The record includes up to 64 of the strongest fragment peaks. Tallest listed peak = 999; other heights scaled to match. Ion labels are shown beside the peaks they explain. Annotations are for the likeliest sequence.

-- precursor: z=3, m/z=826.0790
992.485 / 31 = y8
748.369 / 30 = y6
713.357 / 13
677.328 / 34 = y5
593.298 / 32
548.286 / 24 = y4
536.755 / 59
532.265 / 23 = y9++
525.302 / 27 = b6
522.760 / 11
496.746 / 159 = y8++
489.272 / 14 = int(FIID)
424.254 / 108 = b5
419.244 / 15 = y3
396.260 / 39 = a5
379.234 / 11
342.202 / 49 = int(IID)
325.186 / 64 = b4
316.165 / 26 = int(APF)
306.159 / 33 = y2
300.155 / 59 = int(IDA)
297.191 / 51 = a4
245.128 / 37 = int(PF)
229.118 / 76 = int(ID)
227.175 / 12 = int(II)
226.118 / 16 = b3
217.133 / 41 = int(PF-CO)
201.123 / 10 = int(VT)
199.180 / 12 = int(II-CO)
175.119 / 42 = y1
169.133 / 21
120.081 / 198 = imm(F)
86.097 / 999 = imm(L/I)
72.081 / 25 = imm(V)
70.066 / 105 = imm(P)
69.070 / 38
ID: AGPVVTDNGNFIIDAPFAEELMR - 0.99
Elemental formula: C110H170N28O35S
Calculated mass: 2475.2104 Da
Error: +1.9 ppm
Explained intensity: 93%
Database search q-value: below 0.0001
From protein: Ribose-5-phosphate isomerase (CNAG_01395, J9VJV4)
Position in protein: 231-253
Protein's organism: Cryptococcus neoformans
Observed mass: 2475.215 Da
Stretches of unproven order: A1-P3, D7-D14, P16-F17

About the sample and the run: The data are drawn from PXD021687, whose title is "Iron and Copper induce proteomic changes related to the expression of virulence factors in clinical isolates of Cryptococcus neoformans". This sample is of Cryptococcus neoformans VNI origin. Sample details: strain: clinical isolate 2807 (VNI); material: cytoplasmic protein extract of yeast cells; medium: minimal medium. The proteins had been digested by trypsin. Spectra were acquired on Q Exactive HF.